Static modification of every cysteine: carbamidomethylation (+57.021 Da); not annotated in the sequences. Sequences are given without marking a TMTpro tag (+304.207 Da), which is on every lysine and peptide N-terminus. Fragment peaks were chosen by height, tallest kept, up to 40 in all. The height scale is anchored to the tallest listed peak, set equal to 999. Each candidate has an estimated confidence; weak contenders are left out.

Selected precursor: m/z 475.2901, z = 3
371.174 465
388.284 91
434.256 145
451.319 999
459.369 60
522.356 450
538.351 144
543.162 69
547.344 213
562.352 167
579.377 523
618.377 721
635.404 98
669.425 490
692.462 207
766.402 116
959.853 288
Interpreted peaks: y(1) +K 451.32, y(2) +A 522.36, y(3) +F 669.43, b(1) +E 434.26, b(2) +L 547.34, b(3) +A 618.38
Proposed peptides:
1. ELAHFAK (99%)
Modified residues: only the fixed ones
Calculated monoisotopic mass: 1422.8480 Da
Matched intensity: 58%
Backbone bonds with an ion: 6 of 6
Stretches of unproven order: none

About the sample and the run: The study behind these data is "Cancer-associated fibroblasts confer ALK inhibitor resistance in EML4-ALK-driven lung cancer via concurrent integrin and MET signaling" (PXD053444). Biological source: Homo sapiens. Recorded for this sample: run type: fraction series; extract: whole proteome (no phospho-enrichment); tmt channels: vehicle (DMSO) or ALK inhibitor (AL1), monoculture or coculture with fibroblasts, 4 replicates each; fraction: 18. Digestion was done with trypsin. Mass spectrometer used: Q Exactive.